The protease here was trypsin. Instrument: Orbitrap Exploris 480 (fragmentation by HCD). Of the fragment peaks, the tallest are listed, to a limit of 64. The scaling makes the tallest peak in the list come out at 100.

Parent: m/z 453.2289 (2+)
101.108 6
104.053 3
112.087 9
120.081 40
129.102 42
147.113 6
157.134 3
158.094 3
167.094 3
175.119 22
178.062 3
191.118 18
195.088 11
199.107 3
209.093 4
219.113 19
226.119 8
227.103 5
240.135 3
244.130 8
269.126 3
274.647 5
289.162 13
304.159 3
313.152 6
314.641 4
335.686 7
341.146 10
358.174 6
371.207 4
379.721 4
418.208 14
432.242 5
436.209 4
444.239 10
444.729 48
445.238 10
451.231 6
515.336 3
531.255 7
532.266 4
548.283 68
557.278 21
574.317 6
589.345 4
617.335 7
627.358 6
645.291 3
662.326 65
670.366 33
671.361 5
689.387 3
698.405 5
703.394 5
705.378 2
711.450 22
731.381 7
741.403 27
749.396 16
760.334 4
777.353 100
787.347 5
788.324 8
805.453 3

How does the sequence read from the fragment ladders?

For the precursor at m/z 453.2289 in charge state 2+, the neutral mass is 904.443 Da.

y ions: C-terminus first, starting mass water plus a proton (19.018):
y1 175.119: +156.101 = R
y2 304.159: +129.040 = E
y3 451.231: +147.072 = F
y4 548.283: +97.052 = P
y5 662.326: +114.043 = N
y6 777.353: +115.027 = D
Taking the last y ion from MH+ leaves 128.10 = K

In the b series, reading runs from the N-terminus and begins at a proton (1.007):
b2 244.130: +243.123 = a gap that may be D + K, or R + S (this step gives no order)
b3 358.174: +114.044 = N

Peptide: KDNPFER | calculated mass: 904.440 Da.

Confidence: confident
Fragment ions: y6 = 777.353, y4 = 548.283, y5 = 662.326, immonium F = 120.081, y1 = 175.119, b4-H2O 2+ = 219.113, b3-NH3 = 341.146, immonium R-NH3 = 112.087, b2-H2O = 226.119, b2 = 244.130, y4-NH3 = 531.255, y3 = 451.231, a1 = 101.108, b3 = 358.174, b2-NH3 = 227.103, y4 2+ = 274.647, y6-NH3 = 760.334, y2 = 304.159, y1-NH3 = 158.094